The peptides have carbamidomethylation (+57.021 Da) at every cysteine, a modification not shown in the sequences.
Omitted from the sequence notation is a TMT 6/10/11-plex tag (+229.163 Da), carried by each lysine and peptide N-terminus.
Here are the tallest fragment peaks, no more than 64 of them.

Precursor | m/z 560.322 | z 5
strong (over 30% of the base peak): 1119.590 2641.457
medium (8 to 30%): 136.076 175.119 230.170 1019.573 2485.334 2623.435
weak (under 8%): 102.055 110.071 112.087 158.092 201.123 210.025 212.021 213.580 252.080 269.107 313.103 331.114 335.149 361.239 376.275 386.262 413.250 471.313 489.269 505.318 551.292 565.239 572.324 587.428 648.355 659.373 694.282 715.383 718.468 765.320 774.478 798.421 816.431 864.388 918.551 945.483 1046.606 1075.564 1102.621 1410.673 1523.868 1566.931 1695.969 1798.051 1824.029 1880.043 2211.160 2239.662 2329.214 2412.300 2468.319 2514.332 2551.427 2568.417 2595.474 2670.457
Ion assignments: [(102.055, "immonium E"), (112.087, "immonium R-NH3"), (136.076, "immonium Y"), (158.092, "y1-NH3"), (175.119, "y1"), (230.170, "cleaved tag"), (587.428, "b1"), (718.468, "b2"), (774.478, "y5"), (918.551, "b4"), (1046.606, "b5"), (1102.621, "y8"), (1566.931, "b7"), (1695.969, "b8"), (1824.029, "b9"), (1880.043, "y12"), (2211.160, "y15")]
Assignment: KMAEQYKEQAEKGNAR
Certainty: secure, 99%
Lower-ranked matches: n/a
Modified residues: only the fixed ones
Molecular formula: C110[13C]16H209N29[15N]4O35S
Explained intensity: 18%
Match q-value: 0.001
Protein: Myosin-11 (MYH11, P35749)
Organism: Homo sapiens
Measured neutral mass: 2796.574 Da
Residues whose order the peaks leave open: A3-E4, Y6-K7, A10-E11, K12-A15

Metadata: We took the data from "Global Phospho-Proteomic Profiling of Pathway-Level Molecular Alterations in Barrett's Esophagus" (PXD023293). Sample: Homo sapiens. Sample details: material: esophageal biopsy; multiplexed: Barrett's esophagus, paired adjacent normal and non-Barrett's control biopsies. Proteins were cut into peptides with trypsin. The peptides were measured on Q Exactive HF-X. Fragment peaks have been charge-reduced to 1+ wherever their charge could be determined.